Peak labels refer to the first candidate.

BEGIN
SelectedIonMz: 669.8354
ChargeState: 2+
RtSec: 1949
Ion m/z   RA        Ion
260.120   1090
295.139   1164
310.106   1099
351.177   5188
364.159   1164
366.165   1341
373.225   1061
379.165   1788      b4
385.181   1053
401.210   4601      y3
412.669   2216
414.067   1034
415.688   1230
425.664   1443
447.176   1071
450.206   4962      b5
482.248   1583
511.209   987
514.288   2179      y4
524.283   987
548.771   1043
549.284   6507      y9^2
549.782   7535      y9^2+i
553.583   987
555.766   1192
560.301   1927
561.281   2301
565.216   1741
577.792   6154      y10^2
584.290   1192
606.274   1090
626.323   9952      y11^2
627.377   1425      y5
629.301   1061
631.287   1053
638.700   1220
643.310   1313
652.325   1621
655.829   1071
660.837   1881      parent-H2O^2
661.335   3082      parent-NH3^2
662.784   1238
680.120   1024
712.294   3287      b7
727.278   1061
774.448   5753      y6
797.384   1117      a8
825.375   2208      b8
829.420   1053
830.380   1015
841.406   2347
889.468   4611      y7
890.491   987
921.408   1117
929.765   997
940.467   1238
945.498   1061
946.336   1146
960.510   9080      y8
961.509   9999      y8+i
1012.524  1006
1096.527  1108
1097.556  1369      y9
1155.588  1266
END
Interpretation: SPGHADFILPER
P(correct): 99%
PTMs: none; Molecular formula: C60H91N17O18; Monoisotopic mass: 1337.6728 Da; Precursor error: -12.4 ppm; Intensity explained: 59%; Backbone bonds with an ion: 9 of 11; Termini: one end was not made by the enzyme; Stretches of unproven order: P10-R12

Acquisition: Experimental condition: organism: Macaca fascicularis; material: sperm. Digest: trypsin. Instrument of acquisition: timsTOF Pro.